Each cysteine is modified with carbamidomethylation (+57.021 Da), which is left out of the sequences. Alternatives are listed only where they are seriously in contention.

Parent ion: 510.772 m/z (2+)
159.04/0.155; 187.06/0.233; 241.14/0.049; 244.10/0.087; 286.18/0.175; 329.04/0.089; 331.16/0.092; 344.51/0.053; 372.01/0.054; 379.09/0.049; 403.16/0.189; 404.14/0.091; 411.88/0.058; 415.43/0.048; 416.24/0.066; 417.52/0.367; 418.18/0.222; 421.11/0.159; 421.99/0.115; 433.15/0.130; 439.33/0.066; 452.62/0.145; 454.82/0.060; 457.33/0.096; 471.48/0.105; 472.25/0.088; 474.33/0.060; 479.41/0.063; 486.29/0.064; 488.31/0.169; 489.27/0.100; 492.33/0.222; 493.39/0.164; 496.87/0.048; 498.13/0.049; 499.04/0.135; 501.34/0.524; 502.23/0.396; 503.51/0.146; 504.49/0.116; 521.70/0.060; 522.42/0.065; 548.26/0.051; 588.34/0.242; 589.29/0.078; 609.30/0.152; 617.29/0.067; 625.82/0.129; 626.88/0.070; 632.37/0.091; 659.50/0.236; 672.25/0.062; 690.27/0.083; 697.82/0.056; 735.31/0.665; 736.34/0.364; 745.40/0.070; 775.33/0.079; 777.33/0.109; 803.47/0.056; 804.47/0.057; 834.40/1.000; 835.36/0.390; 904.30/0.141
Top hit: SVVFADASPK (prob. 0.99)
Molecular formula: C46H73N11O15
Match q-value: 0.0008
Protein: Serpin domain-containing protein (KP509_19G072400, A0A8T2SNI3)
Order not shown by the fragments: S1-V2, A5-A7, P9-K10
Identified fragments: y8 (834.40) | y7 (735.31) | p-H2O++ (501.34) | y8 isotope (835.36) | y8++ (417.52) | y7 isotope (736.34) | y6 (588.34) | b2 (187.06) | b3 (286.18) | a2 (159.04) | b4 (433.15) | b8 (777.33) | y3 (331.16) | y2 (244.10) | b7 (690.27) | y6 isotope (589.29) | b5-H2O (486.29) | b7-H2O (672.25)

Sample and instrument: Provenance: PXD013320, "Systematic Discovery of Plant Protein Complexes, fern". Source species: Ceratopteris richardii. The digesting enzyme was trypsin. Instrument for these spectra: Orbitrap Fusion. Fragment tolerance: 0.5 m/z.